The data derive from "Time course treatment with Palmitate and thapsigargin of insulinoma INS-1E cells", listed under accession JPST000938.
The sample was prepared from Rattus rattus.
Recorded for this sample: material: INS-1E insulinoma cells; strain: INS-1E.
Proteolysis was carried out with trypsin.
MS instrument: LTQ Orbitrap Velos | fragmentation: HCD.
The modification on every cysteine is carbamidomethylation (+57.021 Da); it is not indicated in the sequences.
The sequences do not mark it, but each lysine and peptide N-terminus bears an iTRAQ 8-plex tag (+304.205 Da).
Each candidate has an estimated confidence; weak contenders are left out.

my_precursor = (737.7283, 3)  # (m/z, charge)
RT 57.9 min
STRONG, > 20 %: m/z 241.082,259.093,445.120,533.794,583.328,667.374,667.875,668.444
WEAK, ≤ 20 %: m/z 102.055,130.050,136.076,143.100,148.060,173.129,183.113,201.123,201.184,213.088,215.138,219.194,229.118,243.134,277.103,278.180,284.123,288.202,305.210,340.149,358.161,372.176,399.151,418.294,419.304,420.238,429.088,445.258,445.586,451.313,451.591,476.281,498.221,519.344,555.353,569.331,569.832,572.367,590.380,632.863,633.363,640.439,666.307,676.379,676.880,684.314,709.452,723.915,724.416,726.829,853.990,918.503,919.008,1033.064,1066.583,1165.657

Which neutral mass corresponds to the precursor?
That works out to 2210.163 Da: (m/z − 1.00728) × 3.

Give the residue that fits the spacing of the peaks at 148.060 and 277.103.
The spacing comes out at 129.043. That corresponds to glutamate (E), residue mass 129.043.

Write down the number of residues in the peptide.
17 residues long.

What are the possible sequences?
LHLPADDVVSIIEEVEE
Conf.: near certain

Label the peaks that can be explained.
  102.06 E immonium
  130.05 y1-H2O
  148.06 y1
  173.13 SI-CO internal
  183.11 SI-H2O internal
  201.12 SI internal
  215.14 IE-CO internal
  229.12 EV internal
  243.13 IE internal
  259.09 y2-H2O
  277.10 y2
  278.18 b2++
  284.12 PAD internal
  305.21 intact tag
  358.16 y3-H2O
  372.18 IEE internal
  399.15 PADD internal
  418.29 b1
  419.30 b1 13C
  476.28 b6++
  498.22 PADDV internal
  533.79 b7++
  555.35 b2
  583.33 b8++
  632.86 b9++
  633.36 b9++ 13C
  640.44 a3
  667.37 b10-H2O++
  667.88 b10-H2O++ 13C
  668.44 b3
  676.38 b10++
  676.88 b10++ 13C
  723.92 b11-H2O++
  724.42 b11-H2O++ 13C
  853.99 b13++
  918.50 b14++
  919.01 b14++ 13C
  1066.58 b7
  1165.66 b8

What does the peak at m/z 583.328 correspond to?
The peak at m/z 583.328 comes from b8++, that is, the first 8 residues (LHLPADDV), charge 2+.